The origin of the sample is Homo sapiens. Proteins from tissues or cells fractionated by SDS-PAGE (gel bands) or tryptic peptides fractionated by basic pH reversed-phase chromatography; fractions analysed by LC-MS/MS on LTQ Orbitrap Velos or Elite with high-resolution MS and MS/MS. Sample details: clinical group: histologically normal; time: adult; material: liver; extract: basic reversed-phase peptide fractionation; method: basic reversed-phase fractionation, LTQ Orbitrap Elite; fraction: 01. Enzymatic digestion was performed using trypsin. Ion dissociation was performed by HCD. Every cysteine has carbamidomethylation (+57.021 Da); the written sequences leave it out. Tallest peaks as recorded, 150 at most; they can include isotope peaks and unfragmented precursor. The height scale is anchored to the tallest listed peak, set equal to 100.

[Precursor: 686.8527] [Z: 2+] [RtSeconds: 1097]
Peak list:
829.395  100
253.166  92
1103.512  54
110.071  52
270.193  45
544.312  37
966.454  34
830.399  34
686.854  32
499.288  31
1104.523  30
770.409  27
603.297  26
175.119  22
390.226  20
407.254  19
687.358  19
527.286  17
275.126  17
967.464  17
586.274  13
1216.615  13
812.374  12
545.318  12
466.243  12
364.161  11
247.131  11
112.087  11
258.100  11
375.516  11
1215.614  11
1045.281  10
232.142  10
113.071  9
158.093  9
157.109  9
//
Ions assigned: 829.40 -> y7; 253.17 -> b2-NH3; 1103.51 -> y9; 110.07 -> Imm-H; 270.19 -> b2; 544.31 -> b4; 966.45 -> y8; 830.40 -> y7 isotope; 686.85 -> parent²⁺; 1104.52 -> y9 isotope; 770.41 -> b6; 603.30 -> y5; 175.12 -> y1; 390.23 -> b3-NH3; 407.25 -> b3; 687.36 -> parent²⁺ isotope; 527.29 -> b4-NH3; 275.13 -> int. HH; 967.46 -> y8 isotope; 586.27 -> y5-NH3; 812.37 -> y7-NH3; 545.32 -> b4 isotope; 466.24 -> y4; 364.16 -> int. HPE; 247.13 -> int. HH-CO; 112.09 -> Imm-R-NH3; 232.14 -> y2; 158.09 -> y1-NH3; 157.11 -> y1-H2O
Proposed peptide: IRHHPEHFSGR (confidence 99%)
Modified residues: none
Formula: C60H89N23O15
Theoretical neutral mass: 1371.6908 Da
Protein match: Fibronectin (FN1, P02751)
Position in protein: 1481-1491
Species: Homo sapiens
Order taken from the database: I1-R2, P5-E6, F8-S9